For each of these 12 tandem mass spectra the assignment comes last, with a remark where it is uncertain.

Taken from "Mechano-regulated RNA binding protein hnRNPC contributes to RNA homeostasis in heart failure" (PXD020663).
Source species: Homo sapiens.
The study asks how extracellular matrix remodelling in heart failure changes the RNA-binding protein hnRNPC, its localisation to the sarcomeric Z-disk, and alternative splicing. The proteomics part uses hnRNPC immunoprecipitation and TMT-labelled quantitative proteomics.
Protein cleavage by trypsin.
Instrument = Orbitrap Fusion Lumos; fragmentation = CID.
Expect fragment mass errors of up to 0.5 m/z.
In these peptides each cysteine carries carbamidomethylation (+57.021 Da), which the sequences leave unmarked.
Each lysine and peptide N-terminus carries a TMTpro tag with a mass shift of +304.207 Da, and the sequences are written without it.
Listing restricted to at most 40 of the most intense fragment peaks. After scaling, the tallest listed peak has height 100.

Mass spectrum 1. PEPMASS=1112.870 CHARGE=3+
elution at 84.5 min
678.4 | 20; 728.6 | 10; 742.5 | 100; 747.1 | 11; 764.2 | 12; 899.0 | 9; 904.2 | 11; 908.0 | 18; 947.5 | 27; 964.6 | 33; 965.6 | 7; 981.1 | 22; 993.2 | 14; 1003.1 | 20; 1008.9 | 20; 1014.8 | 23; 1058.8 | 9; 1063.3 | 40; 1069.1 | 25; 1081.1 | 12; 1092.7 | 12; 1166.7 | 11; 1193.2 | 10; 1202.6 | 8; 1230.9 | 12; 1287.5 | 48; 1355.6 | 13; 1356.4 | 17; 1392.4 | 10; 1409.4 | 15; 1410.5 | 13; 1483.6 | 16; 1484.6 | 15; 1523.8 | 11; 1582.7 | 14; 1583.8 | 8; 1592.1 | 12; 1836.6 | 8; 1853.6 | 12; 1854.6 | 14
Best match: FRCPETLFQPSFIGMESAGIHETTYN - 0.90
Assignments: b9++ 742.5, b20++ 1287.5, b13++ 964.6, b25+++ 1069.1, b23+++ 981.1, b8++ 678.4, b12++ 908.0, b9+ 1483.6, b9+ isotope 1484.6, y13+ 1409.4, b14++ 993.2, y17+ isotope 1854.6, b8+ or b21++ 1355.6, y13+ isotope 1410.5, y6+ 764.2, y17+ 1853.6, b19++ 1230.9, b17++ 1166.7, b21+++ 904.2, y6-NH3+ 747.1, b18-H2O++ 1193.2, b15++ 1058.8, b18++ 1202.6

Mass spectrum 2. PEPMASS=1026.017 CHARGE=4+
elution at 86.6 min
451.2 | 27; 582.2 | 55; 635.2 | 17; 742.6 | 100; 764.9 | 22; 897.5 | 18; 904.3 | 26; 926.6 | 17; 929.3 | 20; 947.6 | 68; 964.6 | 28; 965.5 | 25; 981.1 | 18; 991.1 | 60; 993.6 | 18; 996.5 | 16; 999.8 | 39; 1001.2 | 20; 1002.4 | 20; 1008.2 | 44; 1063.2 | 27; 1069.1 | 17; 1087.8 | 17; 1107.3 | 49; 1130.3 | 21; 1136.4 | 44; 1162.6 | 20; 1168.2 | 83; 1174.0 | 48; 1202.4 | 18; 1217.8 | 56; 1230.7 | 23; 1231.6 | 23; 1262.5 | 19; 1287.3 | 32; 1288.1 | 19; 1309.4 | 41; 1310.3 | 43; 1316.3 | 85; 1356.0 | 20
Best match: FRCPETLFQPSFIGMESAGIHETTYN(+0.98)SIMK - 0.90
Assignments: b9++ 742.6, y19++ or b29+++ 1217.8, y2+ 582.2, b26+++ 1107.3, b28+++ 1174.0, b27+++ 1136.4, y21++ 1309.4, b20++ 1287.3, b13++ 964.6, y1+ 451.2, b21+++ 904.3, b19++ 1230.7, y10++ 764.9, b21++ 1356.0, y8+ 1262.5, y5+ 897.5, b18++ 1202.4, b23+++ 981.1, y15++ 993.6, b25+++ 1069.1, y17++ 1087.8

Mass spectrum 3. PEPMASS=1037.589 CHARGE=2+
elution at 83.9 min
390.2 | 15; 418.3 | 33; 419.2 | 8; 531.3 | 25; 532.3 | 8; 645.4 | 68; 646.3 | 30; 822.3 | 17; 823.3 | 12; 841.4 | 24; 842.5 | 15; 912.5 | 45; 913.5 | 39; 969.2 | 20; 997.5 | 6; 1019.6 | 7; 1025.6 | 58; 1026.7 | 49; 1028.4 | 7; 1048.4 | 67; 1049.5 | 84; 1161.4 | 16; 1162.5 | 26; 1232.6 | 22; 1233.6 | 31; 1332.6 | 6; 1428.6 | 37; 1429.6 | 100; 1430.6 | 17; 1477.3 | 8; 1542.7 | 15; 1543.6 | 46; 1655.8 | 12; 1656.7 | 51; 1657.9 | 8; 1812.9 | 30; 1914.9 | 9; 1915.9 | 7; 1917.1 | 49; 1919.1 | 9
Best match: ILNPVAIPEGQFIDSR at M+1 - 0.85
Assignments: b3+ 645.4, y9+ 1048.4, b7+ 1025.6, b6+ 912.5, y13+ 1428.6, b1+ 418.3, b3+ isotope 646.3, b2+ 531.3, b5+ 841.4, y11+ 1232.6, y7+ 822.3, y10+ 1161.4, b5+ isotope 842.5, y14+ 1542.7, a1+ 390.2, y15+ 1655.8, b1+ isotope 419.2, b2+ isotope 532.3, a7+ 997.5

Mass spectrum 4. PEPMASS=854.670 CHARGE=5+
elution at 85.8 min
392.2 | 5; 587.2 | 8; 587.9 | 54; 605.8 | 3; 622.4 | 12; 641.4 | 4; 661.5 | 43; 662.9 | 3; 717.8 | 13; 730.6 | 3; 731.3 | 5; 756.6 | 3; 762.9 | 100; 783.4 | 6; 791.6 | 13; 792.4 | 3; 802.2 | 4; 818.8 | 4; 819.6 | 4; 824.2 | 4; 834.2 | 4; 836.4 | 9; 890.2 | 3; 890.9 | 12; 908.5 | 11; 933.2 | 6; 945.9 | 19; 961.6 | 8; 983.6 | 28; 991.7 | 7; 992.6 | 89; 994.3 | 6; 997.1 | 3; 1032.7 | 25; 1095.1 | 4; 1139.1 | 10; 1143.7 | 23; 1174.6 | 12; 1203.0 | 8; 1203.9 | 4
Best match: no confident match

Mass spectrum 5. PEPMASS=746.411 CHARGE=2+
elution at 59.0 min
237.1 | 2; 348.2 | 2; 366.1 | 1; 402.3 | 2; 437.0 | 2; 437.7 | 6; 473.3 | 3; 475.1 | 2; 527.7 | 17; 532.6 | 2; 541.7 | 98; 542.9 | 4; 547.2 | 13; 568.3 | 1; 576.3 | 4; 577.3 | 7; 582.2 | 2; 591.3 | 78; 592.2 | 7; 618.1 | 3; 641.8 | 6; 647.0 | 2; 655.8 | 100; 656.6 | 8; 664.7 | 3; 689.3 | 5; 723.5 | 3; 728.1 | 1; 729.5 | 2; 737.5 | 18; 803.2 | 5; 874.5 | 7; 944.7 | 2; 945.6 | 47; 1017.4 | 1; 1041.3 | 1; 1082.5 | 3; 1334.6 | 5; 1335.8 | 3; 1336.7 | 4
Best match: GITINAAHVEY - 0.99
Assignments: b10++ 655.8, b8++ 541.7, b9++ 591.3, b7+ 945.6, p-H2O++ 737.5, y4+ 547.2, b6+ 874.5, y7+ 803.2, b3+ 576.3, y5+ 618.1, b8+ 1082.5, b2+ 475.1

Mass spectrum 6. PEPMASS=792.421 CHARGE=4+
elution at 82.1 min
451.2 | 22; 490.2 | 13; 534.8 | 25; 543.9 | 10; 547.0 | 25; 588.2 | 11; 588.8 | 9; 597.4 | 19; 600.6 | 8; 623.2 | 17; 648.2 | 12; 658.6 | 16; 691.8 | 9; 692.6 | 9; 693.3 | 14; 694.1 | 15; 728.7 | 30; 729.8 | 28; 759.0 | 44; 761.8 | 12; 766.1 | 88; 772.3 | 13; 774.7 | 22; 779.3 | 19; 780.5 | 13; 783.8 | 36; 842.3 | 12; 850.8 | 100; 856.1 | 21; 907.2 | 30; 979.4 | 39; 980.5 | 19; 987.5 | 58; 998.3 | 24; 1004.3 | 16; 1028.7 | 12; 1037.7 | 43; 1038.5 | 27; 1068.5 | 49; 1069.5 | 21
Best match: VEDMAELTCLNEASVLHNLKDR at M+1 - 0.95
Assignments: y12++ 850.8, y14++ 987.5, y15++ 1037.7, b6+ 979.4, y13++ 907.2, b6+ isotope 980.5, b4+ 779.3, y9++ 693.3, b3+ 648.2, y6++ 543.9

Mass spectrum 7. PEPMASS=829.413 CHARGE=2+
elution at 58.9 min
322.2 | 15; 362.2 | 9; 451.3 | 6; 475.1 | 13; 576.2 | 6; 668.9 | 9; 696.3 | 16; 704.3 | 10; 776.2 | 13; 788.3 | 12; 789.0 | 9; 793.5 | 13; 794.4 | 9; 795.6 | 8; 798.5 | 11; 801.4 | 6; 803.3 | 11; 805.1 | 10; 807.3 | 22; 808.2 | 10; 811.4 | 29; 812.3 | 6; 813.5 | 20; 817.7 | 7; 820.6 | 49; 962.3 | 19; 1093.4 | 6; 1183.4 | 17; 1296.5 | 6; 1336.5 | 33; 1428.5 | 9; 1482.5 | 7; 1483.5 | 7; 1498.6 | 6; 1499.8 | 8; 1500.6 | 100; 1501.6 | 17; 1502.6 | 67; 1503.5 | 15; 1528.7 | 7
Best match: GITQEQ(+0.98)MNEFR - 0.95
Assignments: p-H2O++ 820.6, b9+ 1336.5, y6-H2O+ 807.3, b6+ 962.3, y9+ 1183.4, y5+ 696.3, y2+ 322.2, b2+ 475.1, y6-H2O+ isotope 808.2, b4+ 704.3, b1+ 362.2, b3+ 576.2, y10+ 1296.5, y3+ 451.3, b7+ 1093.4

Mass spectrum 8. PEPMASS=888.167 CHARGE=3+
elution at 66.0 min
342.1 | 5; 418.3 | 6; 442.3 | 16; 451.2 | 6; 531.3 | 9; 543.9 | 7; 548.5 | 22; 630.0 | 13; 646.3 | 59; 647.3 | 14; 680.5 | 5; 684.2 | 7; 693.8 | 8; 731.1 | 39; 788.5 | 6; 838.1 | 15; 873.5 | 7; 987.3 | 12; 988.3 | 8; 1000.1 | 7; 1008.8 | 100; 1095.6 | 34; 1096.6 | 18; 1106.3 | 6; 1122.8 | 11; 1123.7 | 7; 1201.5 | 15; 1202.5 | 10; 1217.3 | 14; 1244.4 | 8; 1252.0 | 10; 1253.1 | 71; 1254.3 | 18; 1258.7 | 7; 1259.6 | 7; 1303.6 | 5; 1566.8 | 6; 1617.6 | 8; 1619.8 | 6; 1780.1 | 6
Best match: LLDPEDVDTTYPDKK at M+1 - 0.99
Assignments: y12++ 1008.8, b3+ 646.3, y7++ 731.1, y4+ 1095.6, y4++ 548.5, y4+ isotope 1096.6, y2++ 442.3, y9++ 838.1, b8+ 1201.5, b3+ isotope 647.3, y5++ 630.0, b6+ 987.3, y14++ 1122.8, b8+ isotope 1202.5, b2+ 531.3, b10-H2O++ or b10-NH3++ 693.8, b6+ isotope 988.3, y5+ 1258.7, b7++ 543.9, y1+ 451.2, y8++ 788.5, b11+ 1566.8, b1+ 418.3, b14++ 1106.3, y6++ 680.5

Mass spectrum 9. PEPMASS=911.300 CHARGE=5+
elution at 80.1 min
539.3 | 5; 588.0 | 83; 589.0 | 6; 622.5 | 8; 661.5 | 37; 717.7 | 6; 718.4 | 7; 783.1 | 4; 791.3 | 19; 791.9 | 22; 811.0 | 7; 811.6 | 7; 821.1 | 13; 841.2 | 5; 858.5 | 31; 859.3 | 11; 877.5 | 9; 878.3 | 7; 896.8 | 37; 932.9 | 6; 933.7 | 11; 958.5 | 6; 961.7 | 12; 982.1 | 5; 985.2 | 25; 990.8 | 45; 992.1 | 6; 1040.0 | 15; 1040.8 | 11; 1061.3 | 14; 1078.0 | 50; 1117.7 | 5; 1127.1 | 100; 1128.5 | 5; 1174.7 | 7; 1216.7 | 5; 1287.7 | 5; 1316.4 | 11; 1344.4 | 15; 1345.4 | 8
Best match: SCDKTHTCPPCPAPELLGGPSVFLFPPKPK at M+1 - 0.99
Assignments: y5++ 588.0, y4+ or b24+++ 1078.0, y6++ 661.5, b19+++ or b10++ 896.8, b17+++ 858.5, y8++ 791.9, b19++ 1344.4, b23+++ 1040.0, b13++ 1061.3, b16+++ 821.1, y12++ 961.7, b18+++ 877.5, y5+ 1174.7, y9++ 841.2, y4++ 539.3

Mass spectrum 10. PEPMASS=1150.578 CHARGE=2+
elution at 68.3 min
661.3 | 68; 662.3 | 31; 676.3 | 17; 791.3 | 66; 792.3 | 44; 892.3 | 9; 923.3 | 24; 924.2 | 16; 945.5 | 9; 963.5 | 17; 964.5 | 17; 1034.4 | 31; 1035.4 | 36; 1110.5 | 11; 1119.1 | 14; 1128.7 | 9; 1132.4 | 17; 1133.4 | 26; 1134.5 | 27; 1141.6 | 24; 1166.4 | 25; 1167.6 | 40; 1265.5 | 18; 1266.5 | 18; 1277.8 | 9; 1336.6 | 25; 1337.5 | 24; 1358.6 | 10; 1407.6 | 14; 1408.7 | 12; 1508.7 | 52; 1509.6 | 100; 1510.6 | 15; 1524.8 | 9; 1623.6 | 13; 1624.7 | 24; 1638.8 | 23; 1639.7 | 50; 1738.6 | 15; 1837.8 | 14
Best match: GTGGVDTAAVGSVFDVSNADR at M+1 - 0.75; GTGGVDTAAVGSVFDVSN(+0.98)ADR - 0.15
The extra dalton could be deamidation or an isotope peak.
Assignments, assuming the first: y6+ 661.3, b6+ 791.3, y15+ 1508.7, b6+ isotope 792.3, y6+ isotope 662.3, b9+ 1034.4, b10+ 1133.4, y13+ 1336.6, y11+ 1166.4, y13+ isotope 1337.5, y8+ 923.3, b15+ 1638.8, y12+ 1265.5, b8+ 963.5, b5+ 676.3, y8+ isotope 924.2, y14+ 1407.6, y16+ 1623.6, y14+ isotope 1408.7, b13-H2O+ 1358.6, b8-H2O+ 945.5, b12+ 1277.8, b7+ 892.3

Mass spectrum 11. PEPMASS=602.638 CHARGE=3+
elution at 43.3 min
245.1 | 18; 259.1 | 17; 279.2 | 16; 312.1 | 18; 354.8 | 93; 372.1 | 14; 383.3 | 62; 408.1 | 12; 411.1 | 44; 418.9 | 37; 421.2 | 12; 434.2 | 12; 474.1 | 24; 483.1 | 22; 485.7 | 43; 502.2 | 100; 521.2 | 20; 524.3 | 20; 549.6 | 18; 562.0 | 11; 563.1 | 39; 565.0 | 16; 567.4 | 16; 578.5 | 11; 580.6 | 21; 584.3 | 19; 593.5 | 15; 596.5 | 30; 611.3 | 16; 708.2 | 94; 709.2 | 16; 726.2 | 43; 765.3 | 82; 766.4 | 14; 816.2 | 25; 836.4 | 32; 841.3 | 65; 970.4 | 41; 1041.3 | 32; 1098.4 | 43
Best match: Q(+0.98)EYDEAGPSIVHR - 0.98
Assignments: b3-H2O+ or y6+ 708.2, y6++ 354.8, y7+ 765.3, b4+ 841.3, y7++ 383.3, y3+ 411.1, b7+ 1098.4, b3+ 726.2, b5+ 970.4, b2+ 563.1, y8++ 418.9, y8+ 836.4, b6+ 1041.3, p-H2O+++ 596.5, b12++ 816.2, y9-H2O++ 474.1, y9++ 483.1, y4+ 524.3, b6++ 521.2, y2+ 312.1, b7++ 549.6, y5+ 611.3, y7+ isotope 766.4, b4++ 421.2, b1+ 434.2

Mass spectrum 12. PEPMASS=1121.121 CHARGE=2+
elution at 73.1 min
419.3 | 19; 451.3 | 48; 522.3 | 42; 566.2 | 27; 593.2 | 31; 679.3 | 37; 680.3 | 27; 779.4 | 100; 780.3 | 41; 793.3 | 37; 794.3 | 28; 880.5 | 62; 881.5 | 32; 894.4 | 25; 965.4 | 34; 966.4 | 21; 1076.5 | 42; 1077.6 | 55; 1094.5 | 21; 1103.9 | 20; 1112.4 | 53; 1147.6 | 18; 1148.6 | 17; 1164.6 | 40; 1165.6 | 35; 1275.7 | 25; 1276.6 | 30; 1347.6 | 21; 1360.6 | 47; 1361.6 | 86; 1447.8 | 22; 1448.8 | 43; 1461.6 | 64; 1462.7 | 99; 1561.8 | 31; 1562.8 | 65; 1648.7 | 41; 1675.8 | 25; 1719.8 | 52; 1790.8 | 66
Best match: NFIN(+0.98)SPVAQADWAAK - 0.60; NFINSPVAQ(+0.98)ADWAAK - 0.20; NFINSPVAQADWAAK at M+1 - 0.05
The extra dalton could be deamidation or an isotope peak.
Assignments, assuming the first: y4+ 779.4, b11+ 1462.7, b14+ 1790.8, y12+ 1562.8, b7+ 1077.6, p-H2O++ 1112.4, b13+ 1719.8, y1+ 451.3, y10+ 1360.6, y2+ 522.3, y7-NH3+ 1076.5, y4+ isotope 780.3, b12+ 1648.7, y8+ 1164.6, b3+ 679.3, y8+ isotope 1165.6, y6+ 965.4, y3+ 593.2, b9+ 1276.6, b4+ 794.3, b2+ 566.2, y13+ 1675.8, y5+ 894.4, y11+ 1447.8, y6+ isotope 966.4, b10+ 1347.6, b1+ 419.3, y8-NH3+ 1147.6